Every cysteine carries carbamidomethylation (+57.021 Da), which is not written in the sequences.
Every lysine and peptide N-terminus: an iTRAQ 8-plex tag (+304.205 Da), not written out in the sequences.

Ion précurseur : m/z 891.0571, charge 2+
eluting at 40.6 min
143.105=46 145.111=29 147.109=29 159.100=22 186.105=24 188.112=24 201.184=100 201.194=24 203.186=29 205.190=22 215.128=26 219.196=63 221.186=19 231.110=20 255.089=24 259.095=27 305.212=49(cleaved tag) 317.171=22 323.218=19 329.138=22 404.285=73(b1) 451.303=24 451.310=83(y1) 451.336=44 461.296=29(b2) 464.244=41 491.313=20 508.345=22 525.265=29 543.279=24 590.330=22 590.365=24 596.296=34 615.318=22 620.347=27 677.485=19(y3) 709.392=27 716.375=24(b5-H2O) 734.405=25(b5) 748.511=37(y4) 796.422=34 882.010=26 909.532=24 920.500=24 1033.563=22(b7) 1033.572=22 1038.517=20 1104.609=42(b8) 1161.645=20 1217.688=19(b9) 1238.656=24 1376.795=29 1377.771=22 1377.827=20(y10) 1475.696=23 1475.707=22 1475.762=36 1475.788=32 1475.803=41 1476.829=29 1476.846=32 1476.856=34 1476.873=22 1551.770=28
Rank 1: VGEGSWIALIK
Probability correct: 0.99
Formula: C69[13C]14H137N19[15N]2O21 | Matched intensity: 23% | Bonds covered: 7 of 10 | Precursor neutral mass: 1780.100 Da

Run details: Origin (species): Arachis hypogaea. Experimental condition: run type: fraction series; material: shell; extract: high-pH reversed-phase peptide fraction; itraq channels: mixed treatment conditions. The digestion used trypsin. Instrument = TripleTOF 5600.